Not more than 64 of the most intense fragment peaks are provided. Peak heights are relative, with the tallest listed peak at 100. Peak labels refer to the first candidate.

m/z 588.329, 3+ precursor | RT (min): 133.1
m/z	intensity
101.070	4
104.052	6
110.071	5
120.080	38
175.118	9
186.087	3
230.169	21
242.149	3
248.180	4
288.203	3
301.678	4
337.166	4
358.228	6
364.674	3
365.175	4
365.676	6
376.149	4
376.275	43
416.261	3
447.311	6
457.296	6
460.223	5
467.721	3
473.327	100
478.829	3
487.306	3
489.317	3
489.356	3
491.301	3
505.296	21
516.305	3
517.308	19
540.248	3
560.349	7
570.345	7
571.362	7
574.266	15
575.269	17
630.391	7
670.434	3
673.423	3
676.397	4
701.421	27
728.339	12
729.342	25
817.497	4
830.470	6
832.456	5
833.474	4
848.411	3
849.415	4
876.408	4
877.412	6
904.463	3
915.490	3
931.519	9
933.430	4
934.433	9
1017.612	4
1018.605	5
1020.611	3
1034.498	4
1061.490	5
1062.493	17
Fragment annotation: 175.12 -> y1; 288.20 -> y2; 416.26 -> y3; 517.31 -> y4; 630.39 -> y5; 830.47 -> y7; 931.52 -> y8; 358.23 -> b1; 505.30 -> b2; 701.42 -> b4; 832.46 -> b5; 915.49 -> b6-18; 673.42 -> a4; 101.07 -> imm(Q); 104.05 -> imm(M); 120.08 -> imm(F); 230.17 -> whole tag
First choice: [TMT6plex]-QFPVMTEAITQIR (99%)
Modifications: a TMT 6/10/11-plex tag on the N-terminus
Formula: C76[13C]4H132N19[15N]O22S
Calculated mass: 1761.9650 Da
Bond coverage: 10 of 12
From protein: Aminoglycoside phosphotransferase domain-containing protein (ACAD10, A0ABI8ACX2)
Protein positions: 134-146
Species: Felis catus
Order not shown by the fragments: P3-V4, E7-A8

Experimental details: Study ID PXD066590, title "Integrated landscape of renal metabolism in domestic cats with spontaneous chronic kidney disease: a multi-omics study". Source species: Felis catus. Sample conditions: material: kidney cortex. The sample was digested using trypsin. Instrument | Orbitrap Fusion Lumos.